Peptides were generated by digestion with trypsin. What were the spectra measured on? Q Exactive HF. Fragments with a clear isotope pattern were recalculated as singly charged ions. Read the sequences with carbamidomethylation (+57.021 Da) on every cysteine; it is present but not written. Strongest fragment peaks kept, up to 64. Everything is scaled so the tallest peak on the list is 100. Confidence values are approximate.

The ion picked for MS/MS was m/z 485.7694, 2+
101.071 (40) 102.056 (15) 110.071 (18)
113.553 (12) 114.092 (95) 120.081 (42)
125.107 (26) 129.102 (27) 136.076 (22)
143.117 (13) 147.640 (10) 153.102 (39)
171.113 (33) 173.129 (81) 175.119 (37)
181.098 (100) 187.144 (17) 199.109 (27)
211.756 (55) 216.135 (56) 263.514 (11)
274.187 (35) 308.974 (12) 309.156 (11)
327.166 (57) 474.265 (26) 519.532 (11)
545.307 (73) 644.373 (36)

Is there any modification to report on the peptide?
Modifications to report: none.

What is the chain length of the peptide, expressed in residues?
10 residues in total.

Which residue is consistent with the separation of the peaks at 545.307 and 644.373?
The gap comes to 99.066. The residue that fits is valine (V), residue mass 99.068.

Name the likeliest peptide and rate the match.
TPAGVAGELR
Conf.: 0.99

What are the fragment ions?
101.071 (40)[?] 102.056 (15)[imm. E] 110.071 (18)[?]
113.553 (12)[?] 114.092 (95)[?] 120.081 (42)[?]
125.107 (26)[?] 129.102 (27)[?] 136.076 (22)[?]
143.117 (13)[?] 147.640 (10)[?] 153.102 (39)[?]
171.113 (33)[a2] 173.129 (81)[?] 175.119 (37)[y1]
181.098 (100)[b2-H2O] 187.144 (17)[?] 199.109 (27)[b2]
211.756 (55)[?] 216.135 (56)[?] 263.514 (11)[?]
274.187 (35)[?] 308.974 (12)[?] 309.156 (11)[b4-H2O]
327.166 (57)[b4] 474.265 (26)[y4] 519.532 (11)[?]
545.307 (73)[y5] 644.373 (36)[y6]

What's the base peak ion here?
m/z 181.098 is due to b2-H2O, that is, the first 2 residues (TP), charge 1+ after loss of water.

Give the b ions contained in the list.
b2 and b4.

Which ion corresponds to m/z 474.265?
The peak at m/z 474.265 belongs to y4, i.e. the last 4 residues (GELR), charge 1+.